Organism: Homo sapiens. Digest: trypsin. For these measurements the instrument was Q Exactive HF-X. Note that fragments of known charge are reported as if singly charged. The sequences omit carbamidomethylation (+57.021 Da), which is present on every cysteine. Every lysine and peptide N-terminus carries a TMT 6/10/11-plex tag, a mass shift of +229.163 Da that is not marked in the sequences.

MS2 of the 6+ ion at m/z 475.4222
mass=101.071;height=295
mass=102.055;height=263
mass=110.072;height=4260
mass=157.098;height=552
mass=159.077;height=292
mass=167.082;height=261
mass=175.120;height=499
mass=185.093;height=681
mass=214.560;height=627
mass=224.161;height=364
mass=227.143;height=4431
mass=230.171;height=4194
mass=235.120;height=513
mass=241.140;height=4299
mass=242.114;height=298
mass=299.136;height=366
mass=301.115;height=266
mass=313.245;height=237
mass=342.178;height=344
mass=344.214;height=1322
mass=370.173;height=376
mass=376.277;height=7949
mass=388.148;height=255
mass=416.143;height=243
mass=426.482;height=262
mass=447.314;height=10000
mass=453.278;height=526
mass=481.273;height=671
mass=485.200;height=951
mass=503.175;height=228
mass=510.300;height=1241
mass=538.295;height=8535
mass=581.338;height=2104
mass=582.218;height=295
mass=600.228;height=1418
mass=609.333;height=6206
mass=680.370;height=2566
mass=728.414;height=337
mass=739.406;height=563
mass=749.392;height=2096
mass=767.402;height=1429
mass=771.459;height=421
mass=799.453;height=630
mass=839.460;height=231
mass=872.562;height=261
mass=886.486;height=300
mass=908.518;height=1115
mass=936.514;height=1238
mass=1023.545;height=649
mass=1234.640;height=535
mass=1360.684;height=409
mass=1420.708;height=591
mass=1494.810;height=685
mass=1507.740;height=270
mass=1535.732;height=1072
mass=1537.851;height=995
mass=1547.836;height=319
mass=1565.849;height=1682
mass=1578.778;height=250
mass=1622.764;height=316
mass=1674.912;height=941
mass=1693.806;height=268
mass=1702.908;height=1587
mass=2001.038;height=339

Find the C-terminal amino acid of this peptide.
K, that is, lysine.

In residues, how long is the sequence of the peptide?
It contains 24 residues.

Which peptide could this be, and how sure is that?
GGHGAASPSEKGAHPSGGADDVAK (prob. 99%)

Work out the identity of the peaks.
102.055	imm E
110.072	imm H
157.098	int(SP-CO)
159.077	int(AS)
167.082	int(SP-H2O)
185.093	int(SP)
224.161	y2++
230.171	intact tag
235.120	int(HP)
241.140	b3++
242.114	int(PSG)
299.136	int(PSGG)
301.115	int(GGAD)
344.214	b2
370.173	int(PSGGA)
376.277	y1
447.314	y2
453.278	a3
481.273	b3
485.200	int(PSGGAD)
510.300	a4
538.295	b4
581.338	a5
609.333	b5
680.370	b6
728.414	int(PSEKG)
739.406	a7
749.392	b7-H2O
767.402	b7
799.453	int(PSEKGA)
886.486	y7-H2O
1494.810	b12
1537.851	a13
1547.836	b13-H2O
1565.849	b13
1674.912	a14
1702.908	b14
2001.038	b18

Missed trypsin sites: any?
1 altogether: after K11.

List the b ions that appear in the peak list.
b2, b3, b4, b5, b6, b7, b12, b13, b14 and b18.

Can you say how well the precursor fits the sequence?
Against the calculated m/z of 475.4219, the error is +0.6 ppm.